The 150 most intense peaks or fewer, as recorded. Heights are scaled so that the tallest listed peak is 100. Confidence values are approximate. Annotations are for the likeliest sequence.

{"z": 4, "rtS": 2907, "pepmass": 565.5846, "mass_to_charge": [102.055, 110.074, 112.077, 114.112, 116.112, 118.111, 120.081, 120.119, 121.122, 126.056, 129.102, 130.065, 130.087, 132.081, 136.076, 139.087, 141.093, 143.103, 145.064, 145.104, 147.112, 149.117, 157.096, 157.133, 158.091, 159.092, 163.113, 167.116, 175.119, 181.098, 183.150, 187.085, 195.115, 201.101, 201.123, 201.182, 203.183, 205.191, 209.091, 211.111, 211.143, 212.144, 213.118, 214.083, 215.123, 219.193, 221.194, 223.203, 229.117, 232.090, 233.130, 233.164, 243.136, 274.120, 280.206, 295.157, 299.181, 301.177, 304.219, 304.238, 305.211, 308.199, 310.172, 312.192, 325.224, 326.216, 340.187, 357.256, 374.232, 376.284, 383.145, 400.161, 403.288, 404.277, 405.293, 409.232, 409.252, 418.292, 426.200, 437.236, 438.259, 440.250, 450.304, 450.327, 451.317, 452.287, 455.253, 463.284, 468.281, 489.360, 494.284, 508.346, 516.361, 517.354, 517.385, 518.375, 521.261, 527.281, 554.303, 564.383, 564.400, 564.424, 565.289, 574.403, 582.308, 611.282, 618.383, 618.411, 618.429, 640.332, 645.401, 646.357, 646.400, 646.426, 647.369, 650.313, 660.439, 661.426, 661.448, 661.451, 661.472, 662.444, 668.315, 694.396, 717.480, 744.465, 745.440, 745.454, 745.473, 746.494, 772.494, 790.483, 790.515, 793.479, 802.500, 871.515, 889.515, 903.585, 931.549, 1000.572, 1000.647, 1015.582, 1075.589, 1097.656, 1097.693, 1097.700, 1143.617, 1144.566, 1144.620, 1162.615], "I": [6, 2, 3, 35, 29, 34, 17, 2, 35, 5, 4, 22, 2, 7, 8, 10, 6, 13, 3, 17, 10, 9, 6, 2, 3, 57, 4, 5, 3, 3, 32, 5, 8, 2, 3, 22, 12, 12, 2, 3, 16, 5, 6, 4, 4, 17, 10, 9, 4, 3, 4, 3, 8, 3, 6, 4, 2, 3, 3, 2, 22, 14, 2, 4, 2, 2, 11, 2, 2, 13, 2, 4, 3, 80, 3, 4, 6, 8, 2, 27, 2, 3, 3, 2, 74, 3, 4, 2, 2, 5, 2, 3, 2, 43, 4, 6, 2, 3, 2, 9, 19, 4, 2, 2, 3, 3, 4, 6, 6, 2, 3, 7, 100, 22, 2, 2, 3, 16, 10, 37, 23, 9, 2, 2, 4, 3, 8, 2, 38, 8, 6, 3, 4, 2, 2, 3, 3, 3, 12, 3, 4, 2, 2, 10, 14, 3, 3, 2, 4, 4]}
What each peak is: y_1+ 451.317, y_3+ 661.451, y_4+ 790.483, y_5+ 903.585, y_5++ 452.287, y_6+ 1000.647, y_7+ 1097.693, b_1+ 404.277, b_2+ 517.354, b_3+ 646.400, b_4+ 745.473, b_5+ 931.549, b_7+ 1075.589, b_8+ 1162.615, y_4-H2O+ 772.494, b_6-H2O+ 1000.572, b_8-H2O+ 1144.620, a_1+ 376.284, a_2+ 489.360, a_3+ 618.411, a_4+ 717.480, internal PL-CO 183.150, internal EV-CO 201.123, internal PL 211.143, internal SGS-H2O 214.083, internal EV 229.117, internal SGS 232.090, internal PLE 340.187, internal PPLE 437.236, internal PPLEPL 647.369, Imm-E 102.055, Imm-W 159.092, intact tag 305.211, reporter 114.112, reporter 116.112, reporter 118.111, reporter 120.119, reporter 121.122, internal PL isotope 212.144
Candidate sequences:
1) [iTRAQ8plex]-VLEVWSGSPPLEPLK[iTRAQ8plex], 0.99
PTMs: an iTRAQ 8-plex tag on the N-terminus and an iTRAQ 8-plex tag on K15 | Elemental formula: C92[13C]14H171N23[15N]2O28 | Intensity explained: 55% | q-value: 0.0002 | Order not fixed by the main ion series: S6-G7, P13-L14

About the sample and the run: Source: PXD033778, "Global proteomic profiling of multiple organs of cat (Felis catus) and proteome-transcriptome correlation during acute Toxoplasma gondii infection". Taxon: Felis catus. The proteins had been digested by trypsin. Instrument used: TripleTOF 5600.